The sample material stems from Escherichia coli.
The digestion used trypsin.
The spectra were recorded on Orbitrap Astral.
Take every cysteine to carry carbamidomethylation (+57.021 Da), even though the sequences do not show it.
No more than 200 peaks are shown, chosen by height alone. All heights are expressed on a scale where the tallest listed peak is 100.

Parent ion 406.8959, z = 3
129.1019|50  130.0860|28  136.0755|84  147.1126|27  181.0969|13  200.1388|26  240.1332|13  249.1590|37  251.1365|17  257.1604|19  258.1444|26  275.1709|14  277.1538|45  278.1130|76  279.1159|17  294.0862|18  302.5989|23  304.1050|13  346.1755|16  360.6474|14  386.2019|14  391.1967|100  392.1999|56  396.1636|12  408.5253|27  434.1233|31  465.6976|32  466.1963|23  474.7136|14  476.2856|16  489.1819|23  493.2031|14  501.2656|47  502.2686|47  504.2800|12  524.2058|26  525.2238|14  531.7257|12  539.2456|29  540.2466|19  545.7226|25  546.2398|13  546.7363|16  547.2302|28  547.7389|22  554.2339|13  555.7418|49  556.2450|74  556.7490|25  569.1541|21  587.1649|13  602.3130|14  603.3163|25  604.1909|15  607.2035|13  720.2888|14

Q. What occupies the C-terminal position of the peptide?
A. Lysine, written K.

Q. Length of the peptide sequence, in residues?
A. 10 residues in total.

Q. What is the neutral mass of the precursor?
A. From (m/z − 1.00728) × 3 we get 1217.666 Da.

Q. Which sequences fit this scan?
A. IYNILTPEQK
Certainty: confident, 99%

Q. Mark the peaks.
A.
129.10: y1-H2O
130.09: y1-NH3
136.08: immonium Y
147.11: y1
249.16: a2
251.14: y4^2+
257.16: y2-H2O
258.14: y2-NH3
275.17: y2
277.15: b2
386.20: y3-H2O
391.20: b3
392.20: b3 iso1
476.29: a4
501.27: y4
504.28: b4
602.31: y5

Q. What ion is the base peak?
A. The signal at m/z 391.1967 corresponds to b3, namely the first 3 residues (IYN), charge 1+.

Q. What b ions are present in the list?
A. b2, b3 and b4.

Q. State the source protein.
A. Periplasmic chaperone Spy (spy, Q8XDZ4), residues 126 to 135.